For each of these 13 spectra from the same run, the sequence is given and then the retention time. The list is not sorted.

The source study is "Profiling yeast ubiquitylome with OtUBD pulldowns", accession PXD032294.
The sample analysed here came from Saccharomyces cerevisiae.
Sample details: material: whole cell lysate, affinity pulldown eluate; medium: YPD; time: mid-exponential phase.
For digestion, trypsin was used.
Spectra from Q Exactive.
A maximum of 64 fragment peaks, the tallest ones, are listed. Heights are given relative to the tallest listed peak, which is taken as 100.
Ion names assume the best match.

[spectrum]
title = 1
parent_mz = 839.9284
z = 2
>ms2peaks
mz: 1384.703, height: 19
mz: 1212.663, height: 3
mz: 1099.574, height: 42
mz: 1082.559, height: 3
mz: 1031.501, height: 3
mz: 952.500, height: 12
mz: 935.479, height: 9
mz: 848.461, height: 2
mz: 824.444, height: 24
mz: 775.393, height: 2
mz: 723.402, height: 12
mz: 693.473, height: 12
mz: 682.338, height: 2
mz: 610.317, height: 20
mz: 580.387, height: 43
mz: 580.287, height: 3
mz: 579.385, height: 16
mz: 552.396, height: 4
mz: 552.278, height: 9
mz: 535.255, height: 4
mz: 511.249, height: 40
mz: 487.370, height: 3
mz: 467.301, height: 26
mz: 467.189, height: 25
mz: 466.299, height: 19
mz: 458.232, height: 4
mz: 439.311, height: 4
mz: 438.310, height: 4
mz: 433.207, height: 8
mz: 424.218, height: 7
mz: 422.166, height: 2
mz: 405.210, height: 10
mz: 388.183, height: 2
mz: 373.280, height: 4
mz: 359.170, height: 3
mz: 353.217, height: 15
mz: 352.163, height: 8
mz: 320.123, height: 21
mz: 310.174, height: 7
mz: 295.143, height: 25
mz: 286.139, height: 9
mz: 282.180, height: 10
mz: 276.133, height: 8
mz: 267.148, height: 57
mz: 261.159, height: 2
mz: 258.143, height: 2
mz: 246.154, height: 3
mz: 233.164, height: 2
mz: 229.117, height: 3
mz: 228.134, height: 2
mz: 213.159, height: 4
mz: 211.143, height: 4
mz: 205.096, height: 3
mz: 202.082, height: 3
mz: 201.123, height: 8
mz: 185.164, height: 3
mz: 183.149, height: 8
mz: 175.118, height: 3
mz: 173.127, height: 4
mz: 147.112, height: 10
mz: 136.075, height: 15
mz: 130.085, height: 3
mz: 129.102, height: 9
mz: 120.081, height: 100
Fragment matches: y1+ +K 147.112; y2+ +Y 310.174; y3+ +N 424.218; y4+ +S 511.249; y5+ +V 610.317; y6+ +L 723.402; y7+ +T 824.444; y8+ +Q 952.500; y9+ +F 1099.574; y10+ +I 1212.663; y12+ +GD 1384.703; b2+ +FF 295.143; b3+ +G 352.163; b4+ +D 467.189; y1-H2O+ 129.102; y1-NH3+ 130.085; y8-NH3+ 935.479; a2+ 267.148; int LV-CO 185.164; int DI-CO 201.123; int SN 202.082; int FG 205.096; int LV 213.159; int DI 229.117; int IF-CO 233.164; int IF 261.159; int FQ 276.133; int GDI 286.139; int FGD 320.123; int FGDI 433.207; imm. F 120.081; imm. Y 136.075
Rank 1: FFGDIFQTLVSNYK
Assignment confidence: high
Also possible: none close
Retention time: 163.6 min

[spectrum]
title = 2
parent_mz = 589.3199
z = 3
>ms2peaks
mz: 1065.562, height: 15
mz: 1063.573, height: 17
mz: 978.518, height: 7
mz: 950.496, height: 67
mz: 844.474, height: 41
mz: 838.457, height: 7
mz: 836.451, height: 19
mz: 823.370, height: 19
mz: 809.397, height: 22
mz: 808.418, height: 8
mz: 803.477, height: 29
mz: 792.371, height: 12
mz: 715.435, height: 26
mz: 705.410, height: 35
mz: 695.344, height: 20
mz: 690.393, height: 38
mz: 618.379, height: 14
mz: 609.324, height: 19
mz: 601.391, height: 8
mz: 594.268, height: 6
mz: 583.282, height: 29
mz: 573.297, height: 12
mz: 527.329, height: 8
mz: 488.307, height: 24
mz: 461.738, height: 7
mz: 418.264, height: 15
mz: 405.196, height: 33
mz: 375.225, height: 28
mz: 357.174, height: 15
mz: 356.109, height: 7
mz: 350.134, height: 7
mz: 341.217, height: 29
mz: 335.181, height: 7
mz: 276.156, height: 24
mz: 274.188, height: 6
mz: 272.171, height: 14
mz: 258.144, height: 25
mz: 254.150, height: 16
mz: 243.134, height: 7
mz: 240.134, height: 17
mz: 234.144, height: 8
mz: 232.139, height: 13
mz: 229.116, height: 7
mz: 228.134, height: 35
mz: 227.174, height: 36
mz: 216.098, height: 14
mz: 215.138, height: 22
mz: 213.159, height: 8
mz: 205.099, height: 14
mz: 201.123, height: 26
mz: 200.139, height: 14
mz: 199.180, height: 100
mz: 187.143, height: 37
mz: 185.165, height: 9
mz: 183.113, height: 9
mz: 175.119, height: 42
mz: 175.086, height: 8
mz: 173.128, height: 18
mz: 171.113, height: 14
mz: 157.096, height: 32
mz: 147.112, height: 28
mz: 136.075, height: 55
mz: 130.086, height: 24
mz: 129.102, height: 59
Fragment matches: y1+ +K 147.112; y2+ +E 276.156; y3+ +V 375.225; y4+ +I 488.307; y5+ +I 601.391; y6+ +N 715.435; y7+ +E 844.474; b7+ 809.397; b7++ 405.196; b8++ +L 461.738; b10++ +EN 583.282; y1-H2O+ 129.102; y1-NH3+ 130.086; y2-H2O+ 258.144; b3-H2O+ 335.181; b7-NH3+ 792.371; int NII 341.217; int LEN 357.174
Rank 1: SKHNLNDLENIIVEK
Assignment confidence: high
Also possible: none close
Retention time: 98.0 min

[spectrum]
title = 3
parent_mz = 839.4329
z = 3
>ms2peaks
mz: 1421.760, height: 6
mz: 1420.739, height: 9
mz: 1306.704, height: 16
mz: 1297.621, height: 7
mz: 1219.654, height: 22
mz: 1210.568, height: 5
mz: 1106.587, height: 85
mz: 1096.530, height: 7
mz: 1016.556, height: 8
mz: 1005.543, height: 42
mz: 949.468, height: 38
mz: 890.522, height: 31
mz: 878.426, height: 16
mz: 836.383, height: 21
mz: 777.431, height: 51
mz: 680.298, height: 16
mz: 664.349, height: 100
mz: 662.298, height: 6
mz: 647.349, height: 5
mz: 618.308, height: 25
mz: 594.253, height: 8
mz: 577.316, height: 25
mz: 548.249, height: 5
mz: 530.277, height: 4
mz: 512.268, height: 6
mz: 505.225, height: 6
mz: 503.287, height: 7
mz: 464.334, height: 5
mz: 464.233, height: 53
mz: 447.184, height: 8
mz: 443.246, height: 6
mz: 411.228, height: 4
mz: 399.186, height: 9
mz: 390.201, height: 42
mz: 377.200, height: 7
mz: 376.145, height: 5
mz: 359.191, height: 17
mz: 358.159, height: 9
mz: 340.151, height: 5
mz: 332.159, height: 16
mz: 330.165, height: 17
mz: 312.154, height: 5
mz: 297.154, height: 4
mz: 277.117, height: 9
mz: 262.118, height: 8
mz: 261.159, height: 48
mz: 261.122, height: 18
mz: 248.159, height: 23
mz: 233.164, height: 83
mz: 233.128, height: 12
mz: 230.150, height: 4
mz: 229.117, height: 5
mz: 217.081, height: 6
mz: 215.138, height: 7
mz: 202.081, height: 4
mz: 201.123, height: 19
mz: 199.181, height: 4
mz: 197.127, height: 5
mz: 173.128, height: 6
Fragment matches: y2+ +TK 248.159; y3+ +E 377.200; y4+ +S 464.233; y5+ +L 577.316; y6+ +S 664.349; y7+ +I 777.431; y8+ +L 890.522; y9+ +D 1005.543; y10+ +T 1106.587; y12+ +SL 1306.704; y13+ +N 1420.739; b2+ +LF 261.159; b3+ +E 390.201; b4+ +L 503.287; b5+ +D 618.308; b7+ +PY 878.426; b8+ +A 949.468; b9+ +F 1096.530; b10+ +N 1210.568; y2-H2O+ 230.150; y3-H2O+ 359.191; a2+ 233.164; int SL-CO 173.128; int LT-H2O 197.127; int SL 201.123; int NS 202.081; int LT 215.138; int TD 217.081; int LD 229.117; int PY-CO 233.128; int PY 261.122; int FN 262.118; int FE 277.117; int LTD-H2O 312.154; int LTD 330.165; int PYA 332.159; int ELD-H2O 340.151; int ELD 358.159; int LTDL 443.246; int DPYA 447.184; int FELD 505.225; int PYAFNS 680.298
Rank 1: LFELDPYAFNSLTDLISLSETK
Assignment confidence: high
Also possible: none close
Retention time: 171.2 min

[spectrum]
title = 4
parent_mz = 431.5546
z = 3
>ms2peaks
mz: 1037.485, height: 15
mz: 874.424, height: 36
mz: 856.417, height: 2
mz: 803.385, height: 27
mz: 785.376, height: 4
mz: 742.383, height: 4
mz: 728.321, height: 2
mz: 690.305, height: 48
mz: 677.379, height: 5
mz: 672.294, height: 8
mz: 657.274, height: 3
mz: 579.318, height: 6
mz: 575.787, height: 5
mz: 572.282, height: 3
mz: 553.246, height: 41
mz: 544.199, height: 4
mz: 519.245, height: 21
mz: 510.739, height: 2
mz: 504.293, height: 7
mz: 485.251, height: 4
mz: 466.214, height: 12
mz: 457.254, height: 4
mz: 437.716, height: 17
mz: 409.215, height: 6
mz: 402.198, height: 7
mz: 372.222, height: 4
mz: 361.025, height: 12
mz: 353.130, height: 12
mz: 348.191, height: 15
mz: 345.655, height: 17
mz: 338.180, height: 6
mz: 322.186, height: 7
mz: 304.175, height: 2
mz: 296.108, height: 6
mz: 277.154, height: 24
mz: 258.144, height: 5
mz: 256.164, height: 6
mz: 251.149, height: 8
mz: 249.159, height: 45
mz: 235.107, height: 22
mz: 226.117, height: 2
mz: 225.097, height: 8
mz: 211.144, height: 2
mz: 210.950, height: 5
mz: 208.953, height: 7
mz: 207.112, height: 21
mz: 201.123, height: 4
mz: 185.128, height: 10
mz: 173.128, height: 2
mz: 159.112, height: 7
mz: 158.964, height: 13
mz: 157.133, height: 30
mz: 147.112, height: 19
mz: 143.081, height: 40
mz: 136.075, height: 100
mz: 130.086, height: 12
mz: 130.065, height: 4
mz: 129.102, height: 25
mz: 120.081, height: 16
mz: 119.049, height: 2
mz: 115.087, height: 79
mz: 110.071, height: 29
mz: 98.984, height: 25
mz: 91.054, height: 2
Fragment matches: y1+ +K 147.112; y2+ +C(+45.99) 296.108; y3+ +G 353.130; y4+ +L 466.214; y5+ +S 553.246; y6+ +H 690.305; y6++ 345.655; y7+ +L 803.385; y7++ 402.198; y8+ +A 874.424; y8++ 437.716; y9+ +Y 1037.485; y9++ 519.245; y10++ +L 575.787; b2+ +AA 143.081; b3+ +L 256.164; y1-H2O+ 129.102; y1-NH3+ 130.086; y4-NH3++ 225.097; y6-H2O+ 672.294; y7-H2O+ 785.376; y8-H2O+ 856.417; y9-NH3++ 510.739; a2+ 115.087; int AL-CO 157.133; int SL-CO 173.128; int AL 185.128; int SL 201.123; int YA-CO 207.112; int YA 235.107; int LY-CO 249.159; int LH 251.149; int SLG 258.144; int LY 277.154; int ALH 322.186; int LHS 338.180; int ALY 348.191; int ALHS 409.215; int YALH 485.251; imm. H 110.071; imm. Y 136.075
Rank 1: AALYALHSLGC(+45.99)K
Assignment confidence: high
Also possible: none close
Retention time: 107.0 min

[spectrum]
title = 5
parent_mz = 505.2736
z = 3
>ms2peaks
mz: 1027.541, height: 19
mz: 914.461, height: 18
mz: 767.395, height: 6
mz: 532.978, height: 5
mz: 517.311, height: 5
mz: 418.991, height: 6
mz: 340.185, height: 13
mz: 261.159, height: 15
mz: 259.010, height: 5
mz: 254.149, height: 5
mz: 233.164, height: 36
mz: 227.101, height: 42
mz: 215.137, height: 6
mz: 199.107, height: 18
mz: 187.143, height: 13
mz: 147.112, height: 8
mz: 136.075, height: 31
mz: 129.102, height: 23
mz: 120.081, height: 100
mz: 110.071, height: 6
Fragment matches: y1+ +K 147.112; y4+ +VDR 517.311; y6+ +SY 767.395; y7+ +F 914.461; y8+ +I 1027.541; b2+ +FL 261.159; y1-H2O+ 129.102; a2+ 233.164; int PE-CO 199.107; int PE 227.101; int LPE 340.185; imm. F 120.081; imm. Y 136.075
Rank 1: FLPEIFSYVDRK
Assignment confidence: high
Also possible: none close
Retention time: 140.6 min

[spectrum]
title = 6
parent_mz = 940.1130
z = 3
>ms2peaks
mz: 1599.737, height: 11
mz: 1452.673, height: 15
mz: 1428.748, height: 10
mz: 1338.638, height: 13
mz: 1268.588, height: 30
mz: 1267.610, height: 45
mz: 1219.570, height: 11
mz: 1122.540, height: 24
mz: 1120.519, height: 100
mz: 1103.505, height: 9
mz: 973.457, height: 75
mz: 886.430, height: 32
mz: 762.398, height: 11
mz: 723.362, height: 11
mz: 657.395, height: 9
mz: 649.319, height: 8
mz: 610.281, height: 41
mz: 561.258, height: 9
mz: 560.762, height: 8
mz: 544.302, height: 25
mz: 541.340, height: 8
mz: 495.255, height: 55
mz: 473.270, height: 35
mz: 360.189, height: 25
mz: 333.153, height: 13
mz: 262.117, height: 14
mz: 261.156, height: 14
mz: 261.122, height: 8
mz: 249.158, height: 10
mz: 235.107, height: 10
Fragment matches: y2+ +NK 261.156; y4+ +SF 495.255; y5+ +D 610.281; y6+ +I 723.362; y7+ +Y 886.430; y8+ +S 973.457; y10+ +FF 1267.610; y11+ +A 1338.638; y12+ +N 1452.673; y13+ +F 1599.737; b6+ 762.398; b9+ +DEN 1120.519; b9++ 560.762; b10+ +V 1219.570; b9-NH3+ 1103.505; a2+ 249.158; int FS 235.107; int FN 262.117; int FNA 333.153
Rank 1: IYKEEVDENVFNAFFSYIDSFNK
Assignment confidence: high
Also possible: none close
Retention time: 170.4 min

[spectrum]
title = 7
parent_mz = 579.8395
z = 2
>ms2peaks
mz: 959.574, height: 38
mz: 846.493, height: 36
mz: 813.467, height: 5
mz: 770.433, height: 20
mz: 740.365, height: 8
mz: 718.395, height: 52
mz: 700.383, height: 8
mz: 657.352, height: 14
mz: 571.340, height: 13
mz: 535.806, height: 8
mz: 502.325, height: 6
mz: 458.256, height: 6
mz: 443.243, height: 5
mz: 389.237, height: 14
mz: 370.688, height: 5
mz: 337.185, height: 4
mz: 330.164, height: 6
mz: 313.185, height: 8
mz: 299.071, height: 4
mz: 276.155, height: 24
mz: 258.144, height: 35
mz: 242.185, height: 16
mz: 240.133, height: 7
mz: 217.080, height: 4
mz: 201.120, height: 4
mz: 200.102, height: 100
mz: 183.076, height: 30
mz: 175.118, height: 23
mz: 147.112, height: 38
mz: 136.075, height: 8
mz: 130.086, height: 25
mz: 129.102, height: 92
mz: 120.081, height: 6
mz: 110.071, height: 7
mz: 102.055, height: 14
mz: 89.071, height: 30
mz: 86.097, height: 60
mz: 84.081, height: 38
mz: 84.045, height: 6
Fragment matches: y1+ +K 147.112; y2+ +E 276.155; y3+ +I 389.237; y4+ +I 502.325; y6+ +SE 718.395; y7+ +K 846.493; y8+ +L 959.574; b2+ +AQ 200.102; b3+ +L 313.185; b6+ +KSE 657.352; b7+ +I 770.433; y1-H2O+ 129.102; y1-NH3+ 130.086; y2-H2O+ 258.144; y6-H2O+ 700.383; y9-NH3++ 535.806; b2-NH3+ 183.076; int SE 217.080; int LK 242.185; int SEI 330.164; int LKSE 458.256; imm. E-H2O 84.045; imm. K-NH3 84.081; imm. L/I 86.097; imm. E 102.055
Rank 1: AQLKSEIIEK
Assignment confidence: high
Also possible: none close
Retention time: 47.3 min

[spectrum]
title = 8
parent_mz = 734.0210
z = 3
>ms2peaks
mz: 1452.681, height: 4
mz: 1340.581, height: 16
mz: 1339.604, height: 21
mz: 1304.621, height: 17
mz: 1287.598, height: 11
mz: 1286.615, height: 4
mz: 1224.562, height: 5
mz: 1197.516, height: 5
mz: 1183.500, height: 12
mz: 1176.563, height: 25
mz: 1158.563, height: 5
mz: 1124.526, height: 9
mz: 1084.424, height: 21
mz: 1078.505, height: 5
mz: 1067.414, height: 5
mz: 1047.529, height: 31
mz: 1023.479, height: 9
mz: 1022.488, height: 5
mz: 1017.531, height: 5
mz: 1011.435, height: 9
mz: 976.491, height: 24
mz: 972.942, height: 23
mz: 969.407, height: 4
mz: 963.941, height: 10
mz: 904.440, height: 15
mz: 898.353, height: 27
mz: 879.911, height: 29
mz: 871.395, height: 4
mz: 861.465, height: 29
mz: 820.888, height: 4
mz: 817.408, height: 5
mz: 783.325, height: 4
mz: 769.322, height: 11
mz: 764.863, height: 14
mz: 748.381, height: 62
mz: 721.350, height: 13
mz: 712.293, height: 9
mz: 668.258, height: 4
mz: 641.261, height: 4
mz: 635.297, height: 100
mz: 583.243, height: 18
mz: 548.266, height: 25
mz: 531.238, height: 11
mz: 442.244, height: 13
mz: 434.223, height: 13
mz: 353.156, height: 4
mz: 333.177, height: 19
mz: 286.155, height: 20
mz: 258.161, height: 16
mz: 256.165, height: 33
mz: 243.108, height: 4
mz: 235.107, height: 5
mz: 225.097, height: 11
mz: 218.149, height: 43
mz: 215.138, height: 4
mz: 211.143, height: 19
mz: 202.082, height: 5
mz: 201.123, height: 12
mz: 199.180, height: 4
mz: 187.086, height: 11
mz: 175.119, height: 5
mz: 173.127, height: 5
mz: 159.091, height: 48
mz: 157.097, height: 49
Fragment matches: y2+ +AK 218.149; y3+ +D 333.177; y4+ +T 434.223; y5+ +N 548.266; y6+ +S 635.297; y7+ +L 748.381; y8+ +L 861.465; y9+ +D 976.491; y10+ +A 1047.529; y11+ +E 1176.563; y12+ +Q 1304.621; y13++ +H 721.350; y14++ +S 764.863; y16++ +TE 879.911; y17++ +W 972.942; y18++ +V 1022.488; b2+ +GV 157.097; b3+ +V 256.165; b4+ +W 442.244; b11+ 1224.562; b13+ +DL 1452.681; y2-NH3+ 201.123; y5-NH3+ 531.238; y11-H2O+ 1158.563; y12-H2O+ 1286.615; y12-NH3+ 1287.598; y16-NH3++ 871.395; y17-H2O++ 963.941; int SN 202.082; int SH 225.097; int VW-CO 258.161; int VW 286.155; int SHQ 353.156; imm. W 159.091
Rank 1: GVVWTESHQEADLLSNTDAK
Assignment confidence: high
Also possible: none close
Retention time: 100.0 min

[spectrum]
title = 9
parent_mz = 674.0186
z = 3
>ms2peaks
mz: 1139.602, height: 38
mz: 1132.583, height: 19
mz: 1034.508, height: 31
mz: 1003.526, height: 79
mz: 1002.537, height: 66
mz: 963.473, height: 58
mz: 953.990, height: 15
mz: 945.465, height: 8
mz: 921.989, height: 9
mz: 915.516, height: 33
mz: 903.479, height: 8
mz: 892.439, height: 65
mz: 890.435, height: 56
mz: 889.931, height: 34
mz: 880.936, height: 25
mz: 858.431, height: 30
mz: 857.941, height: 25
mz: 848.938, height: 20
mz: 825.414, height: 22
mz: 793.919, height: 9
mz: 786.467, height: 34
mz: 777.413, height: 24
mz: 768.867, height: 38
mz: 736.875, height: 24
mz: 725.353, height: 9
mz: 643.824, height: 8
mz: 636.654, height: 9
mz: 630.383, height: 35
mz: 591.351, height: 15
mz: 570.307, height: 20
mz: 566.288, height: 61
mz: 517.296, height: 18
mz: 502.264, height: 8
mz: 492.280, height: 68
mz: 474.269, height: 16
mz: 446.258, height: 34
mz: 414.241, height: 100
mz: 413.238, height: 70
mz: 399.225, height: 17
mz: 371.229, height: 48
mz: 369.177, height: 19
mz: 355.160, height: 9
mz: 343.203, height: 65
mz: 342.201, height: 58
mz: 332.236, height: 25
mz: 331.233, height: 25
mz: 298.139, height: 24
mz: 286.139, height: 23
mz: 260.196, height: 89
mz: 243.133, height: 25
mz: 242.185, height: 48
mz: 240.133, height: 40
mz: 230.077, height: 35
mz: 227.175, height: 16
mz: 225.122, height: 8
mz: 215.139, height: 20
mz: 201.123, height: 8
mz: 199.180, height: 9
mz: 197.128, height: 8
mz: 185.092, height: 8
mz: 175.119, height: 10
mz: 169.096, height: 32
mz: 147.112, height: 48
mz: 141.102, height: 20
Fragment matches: y1+ +K 147.112; y2+ +L 260.196; y4+ +GE 446.258; y5+ +A 517.296; y6+ +L 630.383; y8+ +GV 786.467; y9+ +E 915.516; y10+ +S 1002.537; y11+ +H 1139.602; y11++ 570.307; y12++ +M(+15.99) 643.824; y13++ +Y 725.353; y14++ +S 768.867; y15++ +I 825.414; y16++ +E 889.931; y17++ +K 953.990; b2+ +IK 242.185; b3+ +E 371.229; b16++ 880.936; y14-CH4SO++ 736.875; y17-NH3++ 945.465; int EGV 286.139; int EGVL 399.225; y16++ isotope 890.435
Rank 1: IKEISYM(+15.99)HSEGVLAGELK
Assignment confidence: high
Also possible: none close
Retention time: 87.6 min

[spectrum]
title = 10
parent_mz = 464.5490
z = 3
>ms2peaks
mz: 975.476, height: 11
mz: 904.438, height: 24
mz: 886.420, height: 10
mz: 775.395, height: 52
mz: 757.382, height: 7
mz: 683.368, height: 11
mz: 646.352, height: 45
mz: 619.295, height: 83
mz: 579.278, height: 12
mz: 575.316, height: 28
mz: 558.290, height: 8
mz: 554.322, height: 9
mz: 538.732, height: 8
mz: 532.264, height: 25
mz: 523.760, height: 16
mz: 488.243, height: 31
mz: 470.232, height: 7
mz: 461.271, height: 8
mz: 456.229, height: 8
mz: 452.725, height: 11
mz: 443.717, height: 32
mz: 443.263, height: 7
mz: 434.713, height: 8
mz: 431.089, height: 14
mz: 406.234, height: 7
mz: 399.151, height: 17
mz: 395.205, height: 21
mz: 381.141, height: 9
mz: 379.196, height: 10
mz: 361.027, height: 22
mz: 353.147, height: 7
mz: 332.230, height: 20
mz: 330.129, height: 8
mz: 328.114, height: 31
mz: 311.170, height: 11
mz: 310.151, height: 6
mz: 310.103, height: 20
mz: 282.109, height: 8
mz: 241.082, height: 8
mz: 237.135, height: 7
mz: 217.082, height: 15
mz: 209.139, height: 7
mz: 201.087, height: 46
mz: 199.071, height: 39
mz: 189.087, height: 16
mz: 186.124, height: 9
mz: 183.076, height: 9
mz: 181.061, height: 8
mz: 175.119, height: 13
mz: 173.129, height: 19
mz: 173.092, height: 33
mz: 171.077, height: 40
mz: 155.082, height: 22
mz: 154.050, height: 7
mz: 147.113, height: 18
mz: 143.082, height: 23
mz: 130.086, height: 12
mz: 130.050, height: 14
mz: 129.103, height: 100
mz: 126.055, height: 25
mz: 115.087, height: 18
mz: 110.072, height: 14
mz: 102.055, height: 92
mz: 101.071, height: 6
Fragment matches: y1+ +K 147.113; y3+ +GK 332.230; y4+ +E 461.271; y5+ +N 575.316; y6+ +A 646.352; y7+ +E 775.395; y8+ +E 904.438; y8++ 452.725; y9+ +A 975.476; y9++ 488.243; y10++ +A 523.760; b2+ +ES 217.082; y1-H2O+ 129.103; y1-NH3+ 130.086; y4-H2O+ 443.263; y5-NH3+ 558.290; y7-H2O+ 757.382; y7-H2O++ 379.196; y8-H2O+ 886.420; y8-H2O++ 443.717; y11-H2O++ 579.278; b2-H2O+ 199.071; b3-H2O+ 328.114; b4-H2O+ 399.151; a1+ 102.055; a2+ 189.087; int AA-CO 115.087; int AA 143.082; int EA-CO 173.092; int EA-H2O 183.076; int GK 186.124; int EA 201.087; int AEE 330.129
Rank 1: ESEAAEEANEGKK
Assignment confidence: high
Also possible: none close
Retention time: 19.9 min

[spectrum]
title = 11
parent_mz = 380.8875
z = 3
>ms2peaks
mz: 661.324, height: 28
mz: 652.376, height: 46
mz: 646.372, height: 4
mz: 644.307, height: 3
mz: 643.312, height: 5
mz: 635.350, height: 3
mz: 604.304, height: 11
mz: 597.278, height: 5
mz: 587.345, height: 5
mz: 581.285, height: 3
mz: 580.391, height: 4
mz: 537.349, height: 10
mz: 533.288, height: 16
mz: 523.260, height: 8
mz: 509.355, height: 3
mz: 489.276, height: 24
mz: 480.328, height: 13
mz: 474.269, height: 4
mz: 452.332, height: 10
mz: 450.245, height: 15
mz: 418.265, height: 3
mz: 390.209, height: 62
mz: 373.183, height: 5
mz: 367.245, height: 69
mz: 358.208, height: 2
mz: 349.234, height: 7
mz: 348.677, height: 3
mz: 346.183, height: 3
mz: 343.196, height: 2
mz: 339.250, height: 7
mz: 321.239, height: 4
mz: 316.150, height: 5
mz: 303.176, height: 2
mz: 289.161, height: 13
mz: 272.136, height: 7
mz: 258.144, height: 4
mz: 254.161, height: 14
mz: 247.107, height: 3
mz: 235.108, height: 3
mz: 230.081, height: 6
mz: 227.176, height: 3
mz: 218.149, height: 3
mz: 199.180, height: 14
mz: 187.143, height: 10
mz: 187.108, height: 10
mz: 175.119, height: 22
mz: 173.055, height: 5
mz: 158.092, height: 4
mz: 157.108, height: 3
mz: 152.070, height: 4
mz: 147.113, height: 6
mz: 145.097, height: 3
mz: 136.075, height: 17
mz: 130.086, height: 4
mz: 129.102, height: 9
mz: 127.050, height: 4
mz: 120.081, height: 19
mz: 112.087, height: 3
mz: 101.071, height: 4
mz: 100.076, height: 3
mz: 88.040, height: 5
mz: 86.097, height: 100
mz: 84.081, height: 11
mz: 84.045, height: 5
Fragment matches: y1+ +R 175.119; y2+ +N 289.161; y3+ +T 390.209; y4+ +V 489.276; y5+ +D 604.304; y6+ +G 661.324; b2+ +RP 254.161; b3+ +L 367.245; b4+ +I 480.328; b5+ +G 537.349; b6+ +D 652.376; y1-H2O+ 157.108; y1-NH3+ 158.092; y2-NH3+ 272.136; y3-NH3+ 373.183; y6-H2O+ 643.312; b3-H2O+ 349.234; b6-NH3+ 635.350; a3+ 339.250; a4+ 452.332; a5+ 509.355; int GD 173.055; int LI-CO 199.180; int LI 227.176; int DVT 316.150; imm. L/I 86.097; imm. D 88.040; imm. R-NH3 112.087
Rank 1: RPLIGDVTNR
Assignment confidence: high
Also possible: none close
Retention time: 54.4 min

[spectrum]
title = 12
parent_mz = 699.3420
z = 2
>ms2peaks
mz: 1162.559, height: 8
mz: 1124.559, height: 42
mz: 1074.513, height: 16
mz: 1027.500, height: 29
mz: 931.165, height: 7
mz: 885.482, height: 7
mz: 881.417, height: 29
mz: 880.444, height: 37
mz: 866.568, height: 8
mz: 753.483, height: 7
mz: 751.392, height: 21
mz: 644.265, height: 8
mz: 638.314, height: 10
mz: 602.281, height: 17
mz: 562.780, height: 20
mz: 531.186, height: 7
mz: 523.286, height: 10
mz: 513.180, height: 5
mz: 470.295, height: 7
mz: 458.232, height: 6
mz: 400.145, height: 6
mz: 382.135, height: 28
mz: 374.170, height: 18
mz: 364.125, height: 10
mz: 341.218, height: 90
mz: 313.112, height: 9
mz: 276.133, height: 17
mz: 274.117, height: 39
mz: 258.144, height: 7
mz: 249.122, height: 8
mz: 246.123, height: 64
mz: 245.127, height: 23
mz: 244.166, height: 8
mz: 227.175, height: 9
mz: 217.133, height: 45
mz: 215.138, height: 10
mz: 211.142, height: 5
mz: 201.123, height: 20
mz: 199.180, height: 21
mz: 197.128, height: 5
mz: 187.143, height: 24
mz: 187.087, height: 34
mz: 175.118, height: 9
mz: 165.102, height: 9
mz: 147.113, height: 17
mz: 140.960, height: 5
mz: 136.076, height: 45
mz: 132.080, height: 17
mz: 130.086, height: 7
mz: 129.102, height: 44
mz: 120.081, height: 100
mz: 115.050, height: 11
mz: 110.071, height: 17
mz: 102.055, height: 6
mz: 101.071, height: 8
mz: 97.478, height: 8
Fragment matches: y1+ +K 147.113; y4+ +TFQ 523.286; y5+ +D 638.314; y6+ +L 751.392; y7+ +E 880.444; y8+ +F 1027.500; y9+ +P 1124.559; y9++ 562.780; b2+ +SW 274.117; y1-H2O+ 129.102; y1-NH3+ 130.086; y2-NH3+ 258.144; a2+ 246.123; int PFE 374.170; int PFELD 602.281; imm. Q 101.071; imm. E 102.055; imm. F 120.081
Rank 1: SWPFELDTFQK
Assignment confidence: high
Also possible: none close
Retention time: 148.2 min

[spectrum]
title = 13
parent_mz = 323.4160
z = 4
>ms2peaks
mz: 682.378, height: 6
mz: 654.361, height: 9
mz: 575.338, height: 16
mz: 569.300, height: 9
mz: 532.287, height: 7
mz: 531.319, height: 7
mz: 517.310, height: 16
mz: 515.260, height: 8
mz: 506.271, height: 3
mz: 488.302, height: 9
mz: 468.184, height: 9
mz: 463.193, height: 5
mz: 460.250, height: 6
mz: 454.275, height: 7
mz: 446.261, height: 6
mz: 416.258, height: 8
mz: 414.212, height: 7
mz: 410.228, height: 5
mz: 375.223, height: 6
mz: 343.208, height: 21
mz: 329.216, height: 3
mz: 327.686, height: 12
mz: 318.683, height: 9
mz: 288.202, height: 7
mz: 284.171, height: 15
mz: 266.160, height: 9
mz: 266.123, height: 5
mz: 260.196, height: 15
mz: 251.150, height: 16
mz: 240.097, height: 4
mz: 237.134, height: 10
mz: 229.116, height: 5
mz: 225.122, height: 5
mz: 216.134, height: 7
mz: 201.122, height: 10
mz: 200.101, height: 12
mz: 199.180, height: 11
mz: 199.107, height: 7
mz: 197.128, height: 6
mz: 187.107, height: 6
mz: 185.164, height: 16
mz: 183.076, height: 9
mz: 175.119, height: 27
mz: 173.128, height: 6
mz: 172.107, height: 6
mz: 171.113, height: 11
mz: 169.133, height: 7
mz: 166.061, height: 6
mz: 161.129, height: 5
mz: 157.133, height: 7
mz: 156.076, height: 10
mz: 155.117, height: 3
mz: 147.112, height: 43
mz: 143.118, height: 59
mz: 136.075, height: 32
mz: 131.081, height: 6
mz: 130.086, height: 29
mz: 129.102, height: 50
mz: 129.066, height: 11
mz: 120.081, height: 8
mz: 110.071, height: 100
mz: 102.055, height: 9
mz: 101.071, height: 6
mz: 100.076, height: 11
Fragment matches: y1+ +K 147.112; y2+ +H 284.171; y4+ +GI 454.275; y5+ +D 569.300; y6+ +L 682.378; y7++ +H 410.228; y1-H2O+ 129.102; y1-NH3+ 130.086; y2-H2O+ 266.160; b2-H2O+ 240.097; a1+ 102.055; imm. Q 101.071; imm. H 110.071
Rank 1: EQDVHLDGIHK
Assignment confidence: high
Also possible: none close
Retention time: 44.9 min